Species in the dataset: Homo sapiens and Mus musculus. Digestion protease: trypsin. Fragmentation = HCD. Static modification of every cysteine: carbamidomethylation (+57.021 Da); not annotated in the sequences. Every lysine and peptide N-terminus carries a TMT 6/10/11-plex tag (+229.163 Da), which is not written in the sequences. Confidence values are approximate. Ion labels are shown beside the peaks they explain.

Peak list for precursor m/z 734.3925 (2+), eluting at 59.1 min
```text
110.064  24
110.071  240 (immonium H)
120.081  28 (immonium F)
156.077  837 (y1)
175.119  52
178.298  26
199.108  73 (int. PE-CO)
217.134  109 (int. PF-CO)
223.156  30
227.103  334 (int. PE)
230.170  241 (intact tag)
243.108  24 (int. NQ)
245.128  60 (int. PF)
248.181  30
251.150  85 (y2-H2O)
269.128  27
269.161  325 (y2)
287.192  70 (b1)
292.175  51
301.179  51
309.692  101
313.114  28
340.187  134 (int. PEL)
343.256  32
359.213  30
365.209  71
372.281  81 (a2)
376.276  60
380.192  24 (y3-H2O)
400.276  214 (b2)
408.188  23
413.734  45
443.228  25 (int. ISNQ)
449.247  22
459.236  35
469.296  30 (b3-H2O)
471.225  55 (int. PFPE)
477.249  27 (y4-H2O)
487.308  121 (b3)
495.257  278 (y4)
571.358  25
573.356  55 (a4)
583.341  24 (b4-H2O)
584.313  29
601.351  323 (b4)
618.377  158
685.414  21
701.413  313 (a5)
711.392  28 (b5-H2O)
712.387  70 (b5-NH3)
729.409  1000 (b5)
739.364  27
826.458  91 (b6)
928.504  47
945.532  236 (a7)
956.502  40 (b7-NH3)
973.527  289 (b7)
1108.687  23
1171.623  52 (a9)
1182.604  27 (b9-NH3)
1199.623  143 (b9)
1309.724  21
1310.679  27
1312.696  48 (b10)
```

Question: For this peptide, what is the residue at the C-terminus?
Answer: Histidine [H].

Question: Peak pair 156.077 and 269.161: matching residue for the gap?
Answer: gap=113.084; residue=leucine or isoleucine (L/I); residue mass=113.084

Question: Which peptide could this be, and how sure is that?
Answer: GISNQPFPELH
How sure: 0.99

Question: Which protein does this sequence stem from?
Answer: 26S proteasome non-ATPase regulatory subunit 5 (Psmd5, Q8BJY1, Mus musculus), residues 401 to 411.

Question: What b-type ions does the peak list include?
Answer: b1, b2, b3, b4, b5, b6, b7, b9 and b10.

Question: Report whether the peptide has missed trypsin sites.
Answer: Count: 0.